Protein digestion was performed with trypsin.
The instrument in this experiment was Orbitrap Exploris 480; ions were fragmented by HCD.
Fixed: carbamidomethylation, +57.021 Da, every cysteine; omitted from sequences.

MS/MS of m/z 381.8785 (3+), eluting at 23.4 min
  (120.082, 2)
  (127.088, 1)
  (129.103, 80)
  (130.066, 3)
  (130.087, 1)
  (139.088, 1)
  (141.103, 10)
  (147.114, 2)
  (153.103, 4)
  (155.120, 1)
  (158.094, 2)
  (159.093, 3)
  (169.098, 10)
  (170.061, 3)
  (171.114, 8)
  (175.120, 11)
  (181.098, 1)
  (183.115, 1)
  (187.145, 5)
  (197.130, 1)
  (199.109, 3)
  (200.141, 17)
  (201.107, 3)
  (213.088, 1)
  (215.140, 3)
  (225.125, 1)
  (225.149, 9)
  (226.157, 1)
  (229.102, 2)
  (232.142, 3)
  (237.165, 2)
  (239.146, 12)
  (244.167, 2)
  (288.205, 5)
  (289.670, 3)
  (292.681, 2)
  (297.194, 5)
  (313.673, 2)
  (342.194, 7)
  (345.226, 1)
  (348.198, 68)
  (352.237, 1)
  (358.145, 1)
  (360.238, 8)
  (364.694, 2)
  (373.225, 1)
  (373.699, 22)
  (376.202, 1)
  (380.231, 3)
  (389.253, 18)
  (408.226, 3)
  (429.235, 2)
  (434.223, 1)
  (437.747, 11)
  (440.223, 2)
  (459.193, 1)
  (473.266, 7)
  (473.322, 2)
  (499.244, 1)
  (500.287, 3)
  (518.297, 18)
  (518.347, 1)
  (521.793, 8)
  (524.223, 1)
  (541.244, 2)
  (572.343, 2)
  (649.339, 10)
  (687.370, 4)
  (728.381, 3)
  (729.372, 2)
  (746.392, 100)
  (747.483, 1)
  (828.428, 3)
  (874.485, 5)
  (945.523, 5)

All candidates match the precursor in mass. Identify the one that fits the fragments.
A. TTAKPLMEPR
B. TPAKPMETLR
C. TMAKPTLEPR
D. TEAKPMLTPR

TPAKPMETLR, labeled B.

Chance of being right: 99%
Interpreted peaks:
* 175.120 = y1
* 288.205 = y2
* 389.253 = y3
* 518.297 = y4
* 649.339 = y5
* 746.392 = y6
* 373.699 = y6++
* 874.485 = y7
* 437.747 = y7++
* 945.523 = y8
* 473.266 = y8++
* 521.793 = y9++
* 348.198 = y9+++
* 199.109 = b2
* 313.673 = b6++
* 158.094 = y1-NH3
* 500.287 = y4-H2O
* 728.381 = y6-H2O
* 729.372 = y6-NH3
* 364.694 = y6-H2O++
* 429.235 = y7-NH3++
* 181.098 = b2-H2O
* 380.231 = b4-H2O
* 239.146 = b5-H2O++
* 171.114 = a2
* 376.202 = prec-NH3+++
* 141.103 = int(PA-CO)
* 169.098 = int(PA)
* 187.145 = int(TL-CO)
* 197.130 = int(TL-H2O)
* 200.141 = int(AK)
* 201.107 = int(PM-CO)
* 215.140 = int(TL)
* 226.157 = int(KP)
* 229.102 = int(PM)
* 297.194 = int(PAK)
* 358.145 = int(PME)
* 459.193 = int(PMET)